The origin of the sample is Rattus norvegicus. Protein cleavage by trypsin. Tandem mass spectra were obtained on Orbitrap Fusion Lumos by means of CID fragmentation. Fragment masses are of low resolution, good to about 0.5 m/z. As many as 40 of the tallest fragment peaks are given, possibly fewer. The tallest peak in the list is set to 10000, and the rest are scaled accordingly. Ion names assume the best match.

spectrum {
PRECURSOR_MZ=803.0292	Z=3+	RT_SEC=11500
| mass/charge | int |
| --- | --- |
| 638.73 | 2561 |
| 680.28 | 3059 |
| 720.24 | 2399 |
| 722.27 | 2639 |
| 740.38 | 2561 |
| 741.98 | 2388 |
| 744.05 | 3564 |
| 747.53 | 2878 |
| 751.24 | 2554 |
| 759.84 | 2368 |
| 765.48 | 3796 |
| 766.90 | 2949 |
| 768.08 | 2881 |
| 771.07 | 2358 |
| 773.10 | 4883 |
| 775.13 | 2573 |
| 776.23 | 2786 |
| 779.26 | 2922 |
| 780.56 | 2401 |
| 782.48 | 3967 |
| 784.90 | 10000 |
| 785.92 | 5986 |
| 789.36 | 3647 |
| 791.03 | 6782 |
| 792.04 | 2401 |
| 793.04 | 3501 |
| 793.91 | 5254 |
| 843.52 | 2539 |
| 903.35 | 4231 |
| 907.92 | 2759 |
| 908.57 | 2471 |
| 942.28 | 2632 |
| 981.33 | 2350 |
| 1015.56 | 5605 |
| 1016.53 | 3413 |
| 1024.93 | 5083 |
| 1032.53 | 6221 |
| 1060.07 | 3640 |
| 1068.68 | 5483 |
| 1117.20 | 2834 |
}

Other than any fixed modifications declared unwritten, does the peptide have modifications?
Yes, modified as follows: acetylation on the N-terminus, oxidation on M6 and carbamidomethylation on C11.

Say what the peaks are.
{"y6+": 789.36, "y7+": 903.35, "y8+": 1032.53, "y12++": 759.84, "y14++": 843.52, "y15++": 907.92, "y16++": 981.33, "y17++": 1024.93, "y18++": 1068.68, "b7+": 722.27, "b12++": 638.73, "b20++": 1117.20, "b14-H2O++": 744.05}

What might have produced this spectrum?
(+42.01)-ASASSM(+15.99)EAPIC(+57.02)LVENENEELR
Match confidence: near certain, 99%

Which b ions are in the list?
b7, b12 and b20.

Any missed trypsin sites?
No missed sites.